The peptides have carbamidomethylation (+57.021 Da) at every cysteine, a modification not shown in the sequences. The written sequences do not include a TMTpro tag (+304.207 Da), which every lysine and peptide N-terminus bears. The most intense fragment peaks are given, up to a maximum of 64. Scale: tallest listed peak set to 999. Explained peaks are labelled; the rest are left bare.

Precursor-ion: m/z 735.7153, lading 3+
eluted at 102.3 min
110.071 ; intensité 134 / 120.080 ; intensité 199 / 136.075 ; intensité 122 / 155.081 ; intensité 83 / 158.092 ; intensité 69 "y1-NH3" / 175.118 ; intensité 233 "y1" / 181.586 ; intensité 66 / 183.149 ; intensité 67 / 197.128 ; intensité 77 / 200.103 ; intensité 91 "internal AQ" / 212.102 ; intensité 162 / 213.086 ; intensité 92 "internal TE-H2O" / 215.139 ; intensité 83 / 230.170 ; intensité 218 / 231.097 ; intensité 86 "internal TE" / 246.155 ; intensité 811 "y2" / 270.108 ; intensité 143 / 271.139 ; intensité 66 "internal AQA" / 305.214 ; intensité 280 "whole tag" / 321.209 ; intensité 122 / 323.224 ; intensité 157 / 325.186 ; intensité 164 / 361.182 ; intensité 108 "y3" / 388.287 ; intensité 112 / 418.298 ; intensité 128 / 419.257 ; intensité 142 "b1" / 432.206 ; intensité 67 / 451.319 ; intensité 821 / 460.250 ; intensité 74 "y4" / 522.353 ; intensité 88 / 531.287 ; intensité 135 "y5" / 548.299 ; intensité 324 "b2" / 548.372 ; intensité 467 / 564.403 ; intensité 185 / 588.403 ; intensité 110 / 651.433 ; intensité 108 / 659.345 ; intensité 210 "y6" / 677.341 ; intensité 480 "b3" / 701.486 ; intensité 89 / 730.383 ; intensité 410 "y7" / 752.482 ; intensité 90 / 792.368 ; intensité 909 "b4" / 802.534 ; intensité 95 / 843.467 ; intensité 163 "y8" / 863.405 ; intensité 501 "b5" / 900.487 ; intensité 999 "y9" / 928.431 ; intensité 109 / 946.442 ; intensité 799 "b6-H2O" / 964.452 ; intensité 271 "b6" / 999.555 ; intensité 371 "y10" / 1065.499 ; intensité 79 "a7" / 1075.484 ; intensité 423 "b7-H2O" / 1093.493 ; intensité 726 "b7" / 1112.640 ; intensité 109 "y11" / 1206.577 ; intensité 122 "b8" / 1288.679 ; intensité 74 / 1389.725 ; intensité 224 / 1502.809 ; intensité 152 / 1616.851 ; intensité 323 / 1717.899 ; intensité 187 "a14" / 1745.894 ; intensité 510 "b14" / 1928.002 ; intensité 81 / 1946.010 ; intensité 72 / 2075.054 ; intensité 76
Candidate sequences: {"NEEDATELVGLAQAVN(deam)AR": "very strong, 99%"}
Modifications: deamidation on N16; Elemental formula: C86[13C]7H154N24[15N]2O35; Monoisotopic mass: 2204.1245 Da; Explained intensity: 65%; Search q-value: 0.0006; From protein: Ubiquitin-like modifier-activating enzyme 1 (Uba1, Q02053); Position in protein: 351-368; Stretches of unproven order: none

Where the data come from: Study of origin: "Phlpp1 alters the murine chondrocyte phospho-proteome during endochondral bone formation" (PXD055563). Origin (species): Mus musculus. Experimental condition: material: chondrocytes; extract: total protein (unenriched); fraction: 12. For digestion, trypsin was used. Data were collected on Orbitrap Fusion Lumos.